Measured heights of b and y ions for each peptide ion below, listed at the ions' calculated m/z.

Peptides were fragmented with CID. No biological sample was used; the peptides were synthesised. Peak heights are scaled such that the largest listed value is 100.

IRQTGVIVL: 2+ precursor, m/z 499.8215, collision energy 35
434.274	100 = b8++,
768.473	60 = b7,
655.389	24 = b6,
384.740	22 = b7++,
231.170	20 = y2,
867.541	13 = b8,
344.254	8 = y3,
270.192	2 = b2,
398.251	1 = b3,
443.279	1 = y8++,
443.323	1 = y4,
328.198	1 = b6++,
729.451	1 = y7,
556.320	1 = b5,
601.392	1 = y6,
885.552	1 = y8,
500.344	1 = y5,
278.664	1 = b5++

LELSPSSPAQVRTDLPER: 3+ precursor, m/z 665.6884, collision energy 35
776.908	100 = y14++,
876.966	68 = y16++,
243.134	10 = b2,
443.250	10 = b4,
356.218	4 = b3,
641.349	3 = y11++,
514.298	2 = y4,
684.865	2 = y12++,
941.487	2 = y17++,
728.381	1 = y13++,
741.383	1 = b14++,
811.420	1 = b8,
201.111	1 = y3++,
627.335	1 = b6,
714.367	1 = b7,
493.275	1 = y8++,
633.346	1 = b12++,
730.373	1 = y6,
629.325	1 = y5,
910.973	1 = b17++,
540.303	1 = b5,
557.304	1 = y9++,
592.823	1 = y10++,
886.474	1 = y7,
882.457	1 = b9,
1010.515	1 = b10,
1109.584	1 = b11,
846.452	1 = b16++,
1184.638	1 = y10,
401.214	1 = y3,
797.925	1 = b15++,
304.162	1 = y2

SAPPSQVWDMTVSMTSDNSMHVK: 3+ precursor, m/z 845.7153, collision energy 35
1140.508	100 = y20++,
1189.035	79 = y21++,
934.902	14 = y16++,
984.437	11 = y17++,
784.349	9 = y14++,
830.383	6 = y7,
917.415	6 = y8,
715.356	5 = y6,
1018.462	5 = y9,
1048.466	5 = y18++,
1195.016	5 = b22++,
667.341	4 = b7,
568.273	3 = b6,
618.771	3 = y11++,
668.305	3 = y12++,
1236.535	2 = y11,
358.181	2 = y6++,
968.447	2 = b9,
1149.503	2 = y10,
601.313	2 = y5,
1335.603	2 = y12,
1099.488	2 = b10,
1224.553	1 = y22++,
256.129	1 = b3,
383.240	1 = y3,
1299.604	1 = b12,
353.182	1 = b4,
459.211	1 = y8++,
509.735	1 = y9++,
301.160	1 = y5++,
853.420	1 = b8,
514.281	1 = y4,
440.214	1 = b5,
1200.535	1 = b11,
1436.651	1 = y13,
246.181	1 = y2,
1517.676	1 = b14

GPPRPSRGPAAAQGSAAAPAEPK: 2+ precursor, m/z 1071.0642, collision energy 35
949.485	100 = b21++,
998.011	15 = b22++,
994.027	7 = y21++,
884.964	6 = b20++,
800.919	5 = b18++,
541.298	4 = y5,
945.501	3 = y20++,
1393.707	3 = y16,
1733.893	3 = y19,
765.400	3 = b17++,
748.421	2 = b7,
408.235	2 = b4,
729.882	1 = b16++,
1042.553	1 = y22++,
1044.570	1 = b11,
898.463	1 = y10,
1336.686	1 = y15,
1600.830	1 = b18,
612.335	1 = y6,
1026.521	1 = y11,
754.409	1 = y8,
805.443	1 = b8,
841.441	1 = y9,
1168.596	1 = y13,
683.372	1 = y7,
973.533	1 = b10,
1243.665	1 = b13,
1300.687	1 = b14,
849.445	1 = b19++,
1889.994	1 = y20,
1097.559	1 = y12,
1529.793	1 = b17,
592.320	1 = b6,
1115.607	1 = b12,
1549.808	1 = y17,
622.336	1 = b13++,
867.450	1 = y19++,
694.363	1 = b15++,
650.847	1 = b14++,
1458.756	1 = b16,
558.307	1 = b12++,
444.245	1 = y4,
505.288	1 = b5,
620.320	1 = y14++,
1636.840	1 = y18,
1239.633	1 = y14,
697.357	1 = y16++,
549.283	1 = y12++,
1387.719	1 = b15,
902.495	1 = b9,
818.924	1 = y18++,
373.208	1 = y3,
1768.920	1 = b20,
1697.883	1 = b19

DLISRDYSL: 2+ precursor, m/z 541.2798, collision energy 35
740.357	100 = y6,
475.733	69 = b8++,
427.224	63 = y7++,
863.426	60 = b7,
950.458	56 = b8,
853.441	55 = y7,
229.118	44 = b2,
219.134	30 = y2,
342.202	26 = b3,
653.325	10 = y5,
700.362	9 = b6,
585.336	8 = b5,
497.224	7 = y4,
429.234	5 = b4,
382.197	5 = y3,
432.217	3 = b7++,
483.766	2 = y8++,
370.682	1 = y6++,
293.171	1 = b5++

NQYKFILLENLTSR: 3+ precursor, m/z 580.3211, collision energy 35
748.927	100 = y12++,
688.882	93 = b11++,
363.199	90 = y3,
719.368	81 = y6,
590.326	80 = y5,
907.504	59 = b7,
510.797	54 = b8++,
632.340	54 = b10++,
739.406	48 = b12++,
454.255	42 = b7++,
476.283	34 = y4,
794.420	32 = b6,
832.452	31 = y7,
262.151	29 = y2,
416.730	27 = y7++,
243.109	25 = b2,
1020.588	14 = b8,
473.272	14 = y8++,
397.713	12 = b6++,
667.396	9 = y11++,
681.336	8 = b5,
945.536	8 = y8,
360.188	7 = y6++,
782.922	7 = b13++,
406.172	6 = b3,
534.267	6 = b4,
1149.630	4 = b9,
295.666	4 = y5++,
175.119	3 = y1,
529.814	2 = y9++,
812.956	2 = y13++,
603.348	2 = y10++,
575.319	1 = b9++,
1263.673	1 = b10,
341.171	1 = b5++,
1205.689	1 = y10,
1058.620	1 = y9,
182.103	1 = y3++,
1376.757	1 = b11,
1333.784	1 = y11